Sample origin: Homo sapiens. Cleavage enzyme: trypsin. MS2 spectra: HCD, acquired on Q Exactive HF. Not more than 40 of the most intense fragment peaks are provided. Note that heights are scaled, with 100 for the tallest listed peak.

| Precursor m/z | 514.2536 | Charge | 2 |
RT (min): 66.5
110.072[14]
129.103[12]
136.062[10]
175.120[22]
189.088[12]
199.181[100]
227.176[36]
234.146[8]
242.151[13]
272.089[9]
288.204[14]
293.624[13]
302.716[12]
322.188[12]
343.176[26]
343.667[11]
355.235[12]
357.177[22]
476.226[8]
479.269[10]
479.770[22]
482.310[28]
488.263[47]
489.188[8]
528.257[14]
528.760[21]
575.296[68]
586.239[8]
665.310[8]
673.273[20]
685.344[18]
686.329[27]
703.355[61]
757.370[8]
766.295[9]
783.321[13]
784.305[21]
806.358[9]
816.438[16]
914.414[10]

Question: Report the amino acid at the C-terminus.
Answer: Arginine, symbol R.

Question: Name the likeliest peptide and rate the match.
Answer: ILQSPS(ph)FR
Estimated probability: 99%
Not ruled out: -

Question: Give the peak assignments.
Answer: 199.181 [a2], 575.296 [y5-H3PO4], 703.355 [y6-H3PO4], 488.263 [y4-H3PO4], 227.176 [b2], 175.120 [y1], 784.305 [y6-NH3], 673.273 [y5], 816.438 [y7-H3PO4], 242.151 [int(LQ)], 783.321 [y6-H2O], 293.624 [y4^2+], 355.235 [b3], 322.188 [y2], 914.414 [y7], 489.188 [y3], 586.239 [y4]